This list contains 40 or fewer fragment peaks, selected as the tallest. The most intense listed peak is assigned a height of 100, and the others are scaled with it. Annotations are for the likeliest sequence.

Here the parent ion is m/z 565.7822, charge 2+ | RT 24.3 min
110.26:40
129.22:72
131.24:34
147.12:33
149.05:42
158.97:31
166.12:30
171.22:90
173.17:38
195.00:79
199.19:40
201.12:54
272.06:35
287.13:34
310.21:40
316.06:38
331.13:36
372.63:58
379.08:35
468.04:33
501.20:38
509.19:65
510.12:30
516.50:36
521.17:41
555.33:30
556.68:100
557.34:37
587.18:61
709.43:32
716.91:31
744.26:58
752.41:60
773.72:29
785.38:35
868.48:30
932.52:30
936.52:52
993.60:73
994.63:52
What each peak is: y_6 = 752.41 | y_8 +AL = 936.52 | y_9 +G = 993.60 | b_2 +HG = 195.00 | b_4 +AL = 379.08 | parent-H2O²⁺ = 556.68 | y_9 isotope = 994.63
Assignment: HGALGVEEYR
ID confidence: strong, 90%
Molecular formula: C49H75N15O16; Theoretical neutral mass: 1129.5516 Da; Error: -1.6 ppm; Share of listed intensity explained: 25%; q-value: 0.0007; Species: Methylorubrum extorquens; Precursor neutral mass: 1129.550 Da; Residues whose order the peaks leave open: A3-L4, G5-R10

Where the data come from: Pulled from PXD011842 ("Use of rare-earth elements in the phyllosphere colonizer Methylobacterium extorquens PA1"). Organism of origin: Methylorubrum extorquens PA1. Experimental condition: strain: PA1; material: bacterial cells. Proteins were cut into peptides with trypsin. These are HCD spectra acquired on Orbitrap Fusion. Low-resolution MS/MS; allow 0.5 m/z on fragment masses.